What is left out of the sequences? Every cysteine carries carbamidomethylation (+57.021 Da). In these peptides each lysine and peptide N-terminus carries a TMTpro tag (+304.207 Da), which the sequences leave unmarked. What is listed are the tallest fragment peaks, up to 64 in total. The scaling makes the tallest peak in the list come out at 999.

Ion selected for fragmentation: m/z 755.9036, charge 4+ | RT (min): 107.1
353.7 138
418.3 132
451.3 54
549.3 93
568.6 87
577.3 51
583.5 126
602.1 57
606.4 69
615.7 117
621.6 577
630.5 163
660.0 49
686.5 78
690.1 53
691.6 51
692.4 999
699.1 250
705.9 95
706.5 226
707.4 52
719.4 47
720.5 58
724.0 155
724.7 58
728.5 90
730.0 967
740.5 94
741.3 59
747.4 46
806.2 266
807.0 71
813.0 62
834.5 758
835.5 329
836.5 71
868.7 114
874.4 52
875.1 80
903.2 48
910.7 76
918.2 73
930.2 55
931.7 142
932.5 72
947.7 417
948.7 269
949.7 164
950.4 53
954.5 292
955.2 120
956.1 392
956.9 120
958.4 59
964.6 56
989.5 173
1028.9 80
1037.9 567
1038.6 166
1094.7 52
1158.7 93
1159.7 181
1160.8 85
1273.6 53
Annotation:
ion	m/z
y3^2	353.7
b1	418.3
b2	549.3
y12^3	583.5
b3	606.4
y14^3	621.6
y8^2	630.5
y16^3	692.4
y9^2	699.1
b11^2	705.9
y3	706.5
y3 13C	707.4
b4	719.4
y17^3	730.0
y11^2	806.2
b13^2	813.0
b5	834.5
b5 13C	835.5
y21^3	868.7
y12^2	874.4
y13^2	903.2
y14^2	931.7
b6	947.7
b6 13C	948.7
y16^2	1037.9
b8	1159.7
b8 13C	1160.8
b10	1273.6
Leading candidate: IMGLDLPDGGHLTHGYMSDVKR, almost certain, 99%
Modifications: only the fixed ones
Chemical formula: C120[13C]14H216N32[15N]4O38S2
Calculated monoisotopic mass: 3019.5869 Da
Explained intensity: 68%
Bond coverage: 13 of 21
Protein match: Serine hydroxymethyltransferase, mitochondrial (SHMT2, P34897)
Order not shown by the fragments: P7-D8, L12-T13, G15-D19, V20-R22

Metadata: The sample comes from Homo sapiens. Conditions of this sample: strain: HEK293T; material: cell lysate, soluble fraction after heating; treatment: thermal gradient 42-62 °C (PISA); fraction: 2. For digestion, trypsin was used. Peptides were fragmented with CID and the spectra were recorded on Orbitrap Eclipse. Fragment masses are of low resolution, good to about 0.5 m/z.